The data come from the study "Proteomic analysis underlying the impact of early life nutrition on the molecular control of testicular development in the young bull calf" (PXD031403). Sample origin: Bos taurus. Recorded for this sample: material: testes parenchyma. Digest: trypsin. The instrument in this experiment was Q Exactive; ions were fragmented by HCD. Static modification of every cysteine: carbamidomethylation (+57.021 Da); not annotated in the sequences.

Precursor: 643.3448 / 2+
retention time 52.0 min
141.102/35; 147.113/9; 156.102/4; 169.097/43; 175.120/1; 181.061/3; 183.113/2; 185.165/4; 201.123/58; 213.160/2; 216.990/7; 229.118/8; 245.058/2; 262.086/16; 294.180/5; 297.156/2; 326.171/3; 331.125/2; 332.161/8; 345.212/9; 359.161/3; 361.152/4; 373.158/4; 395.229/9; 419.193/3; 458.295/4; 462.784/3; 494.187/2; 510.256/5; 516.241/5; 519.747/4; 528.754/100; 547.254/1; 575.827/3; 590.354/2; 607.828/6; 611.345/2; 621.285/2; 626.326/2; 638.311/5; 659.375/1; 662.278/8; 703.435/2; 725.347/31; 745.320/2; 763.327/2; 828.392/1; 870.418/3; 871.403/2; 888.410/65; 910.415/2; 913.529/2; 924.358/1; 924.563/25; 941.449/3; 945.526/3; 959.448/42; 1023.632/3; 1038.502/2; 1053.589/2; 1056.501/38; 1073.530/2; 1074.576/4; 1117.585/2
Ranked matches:
* APGM(ox)DQLVLPTK - 99%
Modifications: oxidation on M4
Elemental formula: C56H96N14O18S
Calculated mass: 1284.6748 Da
Precursor error: +0.2 ppm
Matched intensity: 19%
Bond coverage: 6 of 11
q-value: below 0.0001
Protein: Mitochondrial amidoxime reducing component 2 (MTARC2, Q1LZH1)
Location: 127-138
Organism: Bos taurus
Precursor neutral mass: 1284.675 Da
Order not shown by the fragments: G3-M4, D5-V8, P10-T11
Matched peaks:
169.097  b2
141.102  a2
147.113  y1
345.212  y3
607.828  y11++
458.295  y4
373.158  b4
575.827  y11-CH4SO++
611.345  p-CH4SO++
913.529  y8
1117.585  y10
1053.589  y10-CH4SO
828.392  b8
Further peaks fit a co-eluting peptide: DIPAYSQDTFK (2+, m/z 642.81): b2 229.118, y2 294.180, b3 326.171, y3 395.229, y4 510.256, y5 638.311, y6 725.347, y7 888.410, y8 959.448, y9 1056.501